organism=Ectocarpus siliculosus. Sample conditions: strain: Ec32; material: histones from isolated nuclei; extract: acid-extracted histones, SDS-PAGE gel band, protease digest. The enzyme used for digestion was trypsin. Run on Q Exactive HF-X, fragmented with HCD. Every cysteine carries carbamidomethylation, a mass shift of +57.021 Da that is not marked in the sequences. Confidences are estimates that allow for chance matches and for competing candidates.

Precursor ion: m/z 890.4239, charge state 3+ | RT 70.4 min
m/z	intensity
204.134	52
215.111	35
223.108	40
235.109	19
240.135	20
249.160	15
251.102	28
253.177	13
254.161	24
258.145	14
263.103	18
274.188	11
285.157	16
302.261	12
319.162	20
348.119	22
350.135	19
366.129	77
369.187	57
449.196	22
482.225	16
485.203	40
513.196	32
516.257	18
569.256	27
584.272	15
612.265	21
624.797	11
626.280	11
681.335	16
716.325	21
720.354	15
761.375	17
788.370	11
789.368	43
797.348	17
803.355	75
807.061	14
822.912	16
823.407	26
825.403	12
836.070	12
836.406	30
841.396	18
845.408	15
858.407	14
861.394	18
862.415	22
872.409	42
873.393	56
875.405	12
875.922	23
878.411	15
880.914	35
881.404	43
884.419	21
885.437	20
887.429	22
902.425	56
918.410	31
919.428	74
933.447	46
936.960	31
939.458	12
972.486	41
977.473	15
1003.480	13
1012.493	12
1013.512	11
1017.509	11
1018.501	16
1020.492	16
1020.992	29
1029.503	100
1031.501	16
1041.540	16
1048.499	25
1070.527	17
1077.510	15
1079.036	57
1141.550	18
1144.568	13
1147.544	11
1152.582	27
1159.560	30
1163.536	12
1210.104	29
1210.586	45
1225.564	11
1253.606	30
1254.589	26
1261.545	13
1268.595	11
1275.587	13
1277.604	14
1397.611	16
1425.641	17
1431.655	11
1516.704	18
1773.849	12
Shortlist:
  YSDFVNAVEKDEIEKVSFSYDGK, very high, 99%
Molecular formula: C120H177N27O42
Calculated mass: 2668.2544 Da
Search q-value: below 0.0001
Protein: FtsH protease (FTSH, D8LBE1)
Protein positions: 131-153
Protein's organism: Ectocarpus siliculosus
Annotated peaks: y2 = 204.13; a2 = 223.11; internal-SF = 235.11; internal-EK-H2O = 240.14; b2 = 251.10; internal-EK = 258.15; internal-DF = 263.10; internal-VNA = 285.16; y3 = 319.16; b3-H2O = 348.12; internal-SDF = 350.14; b3 = 366.13; y4 = 482.23; a4 = 485.20; b4 = 513.20; y5 = 569.26; a5 = 584.27; b5 = 612.27; b11-NH3^2+ = 626.28; y6 = 716.33; b7 = 797.35; y7 = 803.36; y21^3+ = 807.06; y14^2+ = 822.91; y14^2+ isotope = 823.41; y22^3+ = 836.07; y22^3+ isotope = 836.41; b15-NH3^2+ = 875.92; b8-H2O = 878.41; b15^2+ = 884.42; y15^2+ = 887.43; y8 = 902.43; y16^2+ = 936.96; y17^2+ = 972.49; b17^2+ = 977.47; y9-H2O = 1012.49; y18-H2O^2+ = 1020.49; y18-NH3^2+ = 1020.99; y18^2+ = 1029.50; y19-NH3^2+ = 1070.53; y19^2+ = 1079.04; y10-H2O = 1141.55; y20^2+ = 1152.58; y10 = 1159.56; y22^2+ = 1253.61; b11 = 1268.60; b12 = 1397.61; y13 = 1516.70; y15 = 1773.85